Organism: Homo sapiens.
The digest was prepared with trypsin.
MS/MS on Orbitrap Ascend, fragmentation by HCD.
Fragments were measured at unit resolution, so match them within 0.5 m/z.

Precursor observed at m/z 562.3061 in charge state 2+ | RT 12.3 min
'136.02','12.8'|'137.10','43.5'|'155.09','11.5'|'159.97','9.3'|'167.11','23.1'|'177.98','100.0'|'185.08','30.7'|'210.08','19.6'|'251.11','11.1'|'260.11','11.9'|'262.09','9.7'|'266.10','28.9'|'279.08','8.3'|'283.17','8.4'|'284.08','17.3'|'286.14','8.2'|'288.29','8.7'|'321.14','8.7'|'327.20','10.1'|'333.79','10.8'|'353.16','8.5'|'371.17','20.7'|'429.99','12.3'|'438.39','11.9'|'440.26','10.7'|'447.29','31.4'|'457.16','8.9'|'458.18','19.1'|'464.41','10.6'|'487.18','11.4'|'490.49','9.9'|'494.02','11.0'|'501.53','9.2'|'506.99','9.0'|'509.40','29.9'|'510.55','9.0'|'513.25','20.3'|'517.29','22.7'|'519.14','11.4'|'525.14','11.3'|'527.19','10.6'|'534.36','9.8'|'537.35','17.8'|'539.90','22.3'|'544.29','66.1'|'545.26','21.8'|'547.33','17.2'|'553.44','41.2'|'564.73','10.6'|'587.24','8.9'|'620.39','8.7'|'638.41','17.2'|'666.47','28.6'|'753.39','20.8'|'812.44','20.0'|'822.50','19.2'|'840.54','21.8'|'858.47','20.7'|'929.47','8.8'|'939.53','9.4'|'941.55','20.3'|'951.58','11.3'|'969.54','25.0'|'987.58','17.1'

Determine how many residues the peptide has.
A total of 10 residues.

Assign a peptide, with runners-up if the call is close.
R[Label:13C(6)15N(4)]ATVVESSEK[Label:13C(6)15N(2)] (very strong, 99%)

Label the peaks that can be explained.
137.10 y1-H2O+; 155.09 y1+; 210.08 a2+; 284.08 y2+; 321.14 b3-H2O+; 353.16 y3-H2O+; 371.17 y3+; 438.39 b4+; 440.26 y4-H2O+; 458.18 y4+; 537.35 b5+; 553.44 parent-H2O++; 587.24 y5+; 666.47 b6+; 753.39 b7+; 822.50 b8-H2O+; 840.54 b8+; 939.53 y9-H2O+; 951.58 b9-H2O+; 969.54 b9+